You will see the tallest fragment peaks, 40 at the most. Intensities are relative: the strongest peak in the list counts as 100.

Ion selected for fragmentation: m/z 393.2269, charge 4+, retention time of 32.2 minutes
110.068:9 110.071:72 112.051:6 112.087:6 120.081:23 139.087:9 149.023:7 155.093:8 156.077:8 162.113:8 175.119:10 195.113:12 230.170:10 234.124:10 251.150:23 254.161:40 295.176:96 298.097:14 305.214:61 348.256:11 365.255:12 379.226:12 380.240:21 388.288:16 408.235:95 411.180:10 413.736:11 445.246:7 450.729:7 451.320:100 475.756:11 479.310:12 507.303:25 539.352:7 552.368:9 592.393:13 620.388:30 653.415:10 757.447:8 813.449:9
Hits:
  RPPGVLHC(cam)TTK(tmtpro) [99%]
Mods: carbamidomethylation on C8 and a TMTpro tag on K11 | Theoretical neutral mass: 1568.8782 Da | Mass error: +0.2 ppm | Share of listed intensity explained: 69% | Cleavages seen: 8 of 10 | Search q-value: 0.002 | Protein: 2',3'-cyclic-nucleotide 3'-phosphodiesterase (Cnp, P13233) | Position in protein: 244-254 | Species: Rattus norvegicus | Measured neutral mass: 1568.878 Da | Residues whose order the peaks leave open: R1-P2, P3-G4
Annotation: 110.07 Imm-H, 112.09 Imm-R-NH3, 195.11 int. PP, 251.15 int. LH, 254.16 b2, 298.10 int. HC(cam), 305.21 intact tag, 379.23 b7++, 380.24 a4, 408.24 b4, 411.18 int. LHC(cam), 450.73 b8-NH3++, 451.32 y1, 475.76 y5++, 479.31 a5, 507.30 b5, 552.37 y2, 592.39 a6, 620.39 b6, 653.42 y3, 757.45 b7, 813.45 y4

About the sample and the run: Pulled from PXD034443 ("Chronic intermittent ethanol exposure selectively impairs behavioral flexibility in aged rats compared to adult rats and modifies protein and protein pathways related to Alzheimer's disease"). Species of origin: Rattus norvegicus. Digestion of the proteins employed trypsin. The peptides were measured on Q Exactive HF.